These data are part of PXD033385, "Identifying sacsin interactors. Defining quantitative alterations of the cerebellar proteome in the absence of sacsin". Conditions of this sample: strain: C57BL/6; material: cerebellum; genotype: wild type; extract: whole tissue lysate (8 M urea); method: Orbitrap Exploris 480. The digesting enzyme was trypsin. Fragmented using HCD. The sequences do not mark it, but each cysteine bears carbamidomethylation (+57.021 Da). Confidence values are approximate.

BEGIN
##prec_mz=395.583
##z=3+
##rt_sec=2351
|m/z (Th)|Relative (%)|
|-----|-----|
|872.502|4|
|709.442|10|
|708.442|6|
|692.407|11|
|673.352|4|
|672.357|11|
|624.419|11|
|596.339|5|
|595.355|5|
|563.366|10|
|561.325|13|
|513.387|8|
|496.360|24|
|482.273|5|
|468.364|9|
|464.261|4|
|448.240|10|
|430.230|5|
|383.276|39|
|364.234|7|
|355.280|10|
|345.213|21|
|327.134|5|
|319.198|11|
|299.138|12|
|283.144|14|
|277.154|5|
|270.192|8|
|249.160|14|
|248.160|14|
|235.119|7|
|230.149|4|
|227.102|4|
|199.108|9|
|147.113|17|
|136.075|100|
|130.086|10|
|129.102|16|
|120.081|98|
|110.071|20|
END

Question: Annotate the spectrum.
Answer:
y1 +K 147.113
y2 +T 248.160
y3 +A 319.198
y4 +E 448.240
y5 +L 561.325
b2 +RL 270.192
b3 +L 383.276
b4 +L 496.360
b5 +Q 624.419
y1-H2O 129.102
y1-NH3 130.086
y2-H2O 230.149
y4-H2O 430.230
y6-NH3 672.357
a3 355.280
a4 468.364

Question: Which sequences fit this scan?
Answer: RLLLQLEATK, 0.99
Likely also present: FYYLIHPTK (3+, m/z 394.55): y3 345.213, y4 482.273, y5 595.355, y6 708.442